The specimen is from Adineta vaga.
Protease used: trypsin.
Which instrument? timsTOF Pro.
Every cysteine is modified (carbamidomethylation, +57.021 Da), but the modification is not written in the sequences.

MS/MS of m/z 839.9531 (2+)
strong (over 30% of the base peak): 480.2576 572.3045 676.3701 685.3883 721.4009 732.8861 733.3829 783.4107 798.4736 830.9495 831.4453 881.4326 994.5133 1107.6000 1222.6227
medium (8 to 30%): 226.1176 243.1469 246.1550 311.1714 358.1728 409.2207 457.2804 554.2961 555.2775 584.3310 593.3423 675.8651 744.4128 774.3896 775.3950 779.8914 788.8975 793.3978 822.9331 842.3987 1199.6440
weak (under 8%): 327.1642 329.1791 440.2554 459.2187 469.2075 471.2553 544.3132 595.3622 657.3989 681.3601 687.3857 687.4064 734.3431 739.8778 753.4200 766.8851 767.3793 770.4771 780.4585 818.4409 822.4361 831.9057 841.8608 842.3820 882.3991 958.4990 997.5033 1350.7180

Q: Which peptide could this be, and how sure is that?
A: ITNKDIICQIAYAR
Est. probability: 99%

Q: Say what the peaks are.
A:
- internal-NK, 243.15
- y2, 246.16
- b3-H2O, 311.17
- b3, 329.18
- internal-NKD, 358.17
- y3, 409.22
- b4-NH3, 440.26
- b4, 457.28
- internal-TNKD, 459.22
- internal-NKDI, 471.26
- y4, 480.26
- a5, 544.31
- b5-NH3, 555.28
- b5, 572.30
- y5, 593.34
- y11^2, 675.87
- b6, 685.39
- y6, 721.40
- y12^2, 732.89
- y12^2 iso1, 733.38
- a7, 770.48
- b7-H2O, 780.46
- y13^2, 783.41
- b7, 798.47
- precursor-H2O^2, 830.95
- precursor-NH3^2, 831.45
- y7, 881.43
- b8, 958.50
- y8, 994.51
- y9, 1107.60
- b10, 1199.64
- y10, 1222.62
- y11, 1350.72

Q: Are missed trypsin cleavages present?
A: The count is 1, after K4.

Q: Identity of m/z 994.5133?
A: The peak at m/z 994.5133 belongs to y8, i.e. the last 8 residues (ICQIAYAR), charge 1+.

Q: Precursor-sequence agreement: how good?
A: The calculated m/z is 839.9509, so the error is +2.6 ppm.

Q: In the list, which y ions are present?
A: y2, y3, y4, y5, y6, y7, y8, y9, y10, y11, y12 and y13.